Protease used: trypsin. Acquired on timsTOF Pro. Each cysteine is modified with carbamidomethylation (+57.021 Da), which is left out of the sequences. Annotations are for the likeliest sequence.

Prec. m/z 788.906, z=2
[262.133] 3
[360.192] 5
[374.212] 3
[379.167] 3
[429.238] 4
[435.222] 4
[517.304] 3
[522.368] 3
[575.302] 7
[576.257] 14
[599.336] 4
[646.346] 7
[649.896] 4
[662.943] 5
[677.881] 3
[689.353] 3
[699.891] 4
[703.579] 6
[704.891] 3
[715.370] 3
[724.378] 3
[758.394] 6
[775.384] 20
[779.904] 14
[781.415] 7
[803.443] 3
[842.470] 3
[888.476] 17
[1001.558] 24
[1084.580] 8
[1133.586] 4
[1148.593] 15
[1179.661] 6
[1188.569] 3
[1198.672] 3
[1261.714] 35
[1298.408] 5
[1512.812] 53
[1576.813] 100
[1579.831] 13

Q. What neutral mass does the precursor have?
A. Applying (m/z − 1.00728) × 2 yields 1575.797 Da.

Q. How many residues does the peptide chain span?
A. Number of residues: 13.

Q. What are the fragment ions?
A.
mz,ion
360.19,internal-VLM[Oxidation]
374.21,internal-LM[Oxidation]L
429.24,b4
517.30,y4
646.35,y5
689.35,b6
775.38,y6
779.90,prec-H2O++
888.48,y7
1001.56,y8
1148.59,y9
1188.57,b10
1576.81,prec

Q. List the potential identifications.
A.
1) DTVLM[Oxidation]LIEEQNKK 0.99